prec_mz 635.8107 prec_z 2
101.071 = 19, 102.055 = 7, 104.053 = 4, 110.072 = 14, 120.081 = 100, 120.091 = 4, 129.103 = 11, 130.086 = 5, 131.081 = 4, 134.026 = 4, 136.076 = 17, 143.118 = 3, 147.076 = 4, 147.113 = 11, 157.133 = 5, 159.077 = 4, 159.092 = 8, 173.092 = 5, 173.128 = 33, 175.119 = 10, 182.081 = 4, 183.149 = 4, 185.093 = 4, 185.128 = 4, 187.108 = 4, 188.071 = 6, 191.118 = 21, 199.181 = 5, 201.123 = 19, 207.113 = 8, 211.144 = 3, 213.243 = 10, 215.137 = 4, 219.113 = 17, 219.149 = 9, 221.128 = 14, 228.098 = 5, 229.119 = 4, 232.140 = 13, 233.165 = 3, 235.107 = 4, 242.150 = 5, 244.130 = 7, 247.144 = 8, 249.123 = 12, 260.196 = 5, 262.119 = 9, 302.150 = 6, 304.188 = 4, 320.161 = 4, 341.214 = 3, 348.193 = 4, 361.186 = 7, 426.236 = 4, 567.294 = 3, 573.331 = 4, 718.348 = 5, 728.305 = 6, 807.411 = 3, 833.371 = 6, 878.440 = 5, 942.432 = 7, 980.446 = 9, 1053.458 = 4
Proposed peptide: SLQTIC[Carboxymethyl]SWFK
Confidence in the match: good
Precursor mass error: +0.4 ppm | Intensity explained: 40% | Backbone bonds with an ion: 5 of 9 | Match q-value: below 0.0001 | Species: Callithrix jacchus | Neutral mass: 1269.607 Da
Annotation:
101.071  immonium Q
120.081  immonium F
129.103  y1-H2O
130.086  y1-NH3
147.113  y1
159.092  immonium W
173.128  a2
201.123  b2
567.294  y4
728.305  y5
942.432  y7
1053.458  y8-NH3
Likely co-fragmented peptide: FATFVFNVFDENKDGR, 3+, precursor 635.97. Ions: y1 175.119, b2 219.113, y2 232.140, b3 320.161, y6 718.348, y7 833.371, y8 980.446

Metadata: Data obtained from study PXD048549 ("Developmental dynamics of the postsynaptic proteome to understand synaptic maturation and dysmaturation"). The study's record names Callithrix jacchus and Mus musculus. Recorded for this sample: health: normal; time: adult; extract: postsynaptic density fraction. enzyme=trypsin. MS2 spectra: HCD, acquired on Q Exactive HF-X.